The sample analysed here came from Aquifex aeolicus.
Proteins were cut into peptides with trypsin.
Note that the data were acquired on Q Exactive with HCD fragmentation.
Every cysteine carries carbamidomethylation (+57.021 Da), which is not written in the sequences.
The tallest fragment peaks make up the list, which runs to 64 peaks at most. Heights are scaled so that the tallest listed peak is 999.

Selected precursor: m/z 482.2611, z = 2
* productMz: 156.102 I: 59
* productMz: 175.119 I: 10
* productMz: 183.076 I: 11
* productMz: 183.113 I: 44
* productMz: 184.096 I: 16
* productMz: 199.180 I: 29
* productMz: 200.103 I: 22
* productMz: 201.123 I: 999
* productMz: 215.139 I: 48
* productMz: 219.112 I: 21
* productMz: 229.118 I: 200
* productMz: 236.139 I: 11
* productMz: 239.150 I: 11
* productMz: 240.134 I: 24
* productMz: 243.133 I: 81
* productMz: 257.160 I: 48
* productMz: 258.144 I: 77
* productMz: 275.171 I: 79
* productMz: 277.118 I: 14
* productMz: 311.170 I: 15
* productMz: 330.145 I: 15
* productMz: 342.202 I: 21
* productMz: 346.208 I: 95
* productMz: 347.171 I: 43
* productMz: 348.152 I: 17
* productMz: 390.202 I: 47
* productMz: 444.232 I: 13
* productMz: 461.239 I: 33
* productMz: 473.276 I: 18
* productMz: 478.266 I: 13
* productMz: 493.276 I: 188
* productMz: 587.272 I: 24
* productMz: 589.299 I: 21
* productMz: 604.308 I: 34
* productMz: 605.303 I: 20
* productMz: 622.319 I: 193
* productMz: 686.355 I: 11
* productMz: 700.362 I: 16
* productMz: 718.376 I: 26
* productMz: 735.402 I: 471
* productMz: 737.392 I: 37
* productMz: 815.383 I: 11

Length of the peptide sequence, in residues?
8 amino acid residues.

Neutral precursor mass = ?
It is 962.508 Da, since (m/z − 1.00728) × 2 gives that value.

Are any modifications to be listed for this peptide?
No modifications to list.

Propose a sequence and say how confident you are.
DILEFAQK (confidence 99%)

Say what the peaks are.
201.123 a2; 735.402 y6; 229.118 b2; 622.319 y5; 493.276 y4; 346.208 y3; 243.133 internal-LE; 275.171 y2; 258.144 y2-NH3; 215.139 internal-LE-CO; 257.160 y2-H2O; 390.202 internal-LEF; 347.171 internal-FAQ; 604.308 y5-H2O; 461.239 internal-LEFA; 718.376 y6-NH3; 200.103 internal-AQ; 219.112 internal-FA; 342.202 b3; 348.152 internal-EFA; 330.145 internal-EFA-H2O; 277.118 internal-EF

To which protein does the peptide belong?
Large ribosomal subunit protein uL23 (rplW, O66433), residues 96 to 103.

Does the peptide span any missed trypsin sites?
None were missed.

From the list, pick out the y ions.
y2, y3, y4, y5 and y6.

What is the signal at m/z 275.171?
The m/z 275.171 peak is y2, meaning the last 2 residues (QK), charge 1+.